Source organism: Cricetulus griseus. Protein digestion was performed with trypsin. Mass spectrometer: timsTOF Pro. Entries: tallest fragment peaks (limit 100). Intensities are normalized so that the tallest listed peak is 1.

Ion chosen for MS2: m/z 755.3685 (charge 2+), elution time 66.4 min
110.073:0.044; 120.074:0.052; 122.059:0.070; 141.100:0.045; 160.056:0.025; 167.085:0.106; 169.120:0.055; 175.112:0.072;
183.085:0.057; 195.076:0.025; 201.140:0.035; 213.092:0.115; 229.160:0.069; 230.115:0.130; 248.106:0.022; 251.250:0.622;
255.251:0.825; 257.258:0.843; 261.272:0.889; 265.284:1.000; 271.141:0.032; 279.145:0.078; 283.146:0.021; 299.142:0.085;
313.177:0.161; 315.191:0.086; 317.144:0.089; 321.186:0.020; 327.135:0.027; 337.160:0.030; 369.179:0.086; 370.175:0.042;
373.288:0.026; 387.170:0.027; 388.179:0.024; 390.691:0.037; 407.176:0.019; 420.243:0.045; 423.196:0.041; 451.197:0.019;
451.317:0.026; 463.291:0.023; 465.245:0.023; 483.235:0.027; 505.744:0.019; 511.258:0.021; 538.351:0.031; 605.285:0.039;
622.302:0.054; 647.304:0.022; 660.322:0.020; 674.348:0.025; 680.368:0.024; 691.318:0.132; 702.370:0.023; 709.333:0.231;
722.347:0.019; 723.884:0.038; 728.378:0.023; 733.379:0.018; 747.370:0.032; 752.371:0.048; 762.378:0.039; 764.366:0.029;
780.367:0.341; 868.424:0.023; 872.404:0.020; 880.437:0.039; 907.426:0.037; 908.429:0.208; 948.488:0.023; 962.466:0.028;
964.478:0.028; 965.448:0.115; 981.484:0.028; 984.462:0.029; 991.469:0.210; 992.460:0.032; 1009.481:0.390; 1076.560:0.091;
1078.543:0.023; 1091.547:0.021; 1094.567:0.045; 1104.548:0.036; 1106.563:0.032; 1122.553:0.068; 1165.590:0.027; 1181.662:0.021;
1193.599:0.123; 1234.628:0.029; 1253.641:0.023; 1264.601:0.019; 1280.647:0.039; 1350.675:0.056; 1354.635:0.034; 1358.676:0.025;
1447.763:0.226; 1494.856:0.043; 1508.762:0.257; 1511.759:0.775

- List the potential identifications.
  [+304.2071]-DDSSAQTLASPN
Conf.: 99%

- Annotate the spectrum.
  y2+ 230.115, y3+ 317.144, y4+ 388.179, b1+ 420.243, b3+ 622.302, b4+ 709.333, b5+ 780.367, b6+ 908.429, b7+ 1009.481, b8+ 1122.553, b9+ 1193.599, b10+ 1280.647, y4-H2O+ 370.175, b4-H2O+ 691.318, b7-H2O+ 991.469, b7-NH3+ 992.460, b8-H2O+ 1104.548, a5+ 752.371, a6+ 880.437, a7+ 981.484, a8+ 1094.567

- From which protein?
  TBC1 domain family member 15 (Tbc1d15, A0A8C2MJC3), residues 655 to 666; it is shared, with other genes numbering 1.

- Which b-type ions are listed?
  b1, b3, b4, b5, b6, b7, b8, b9 and b10.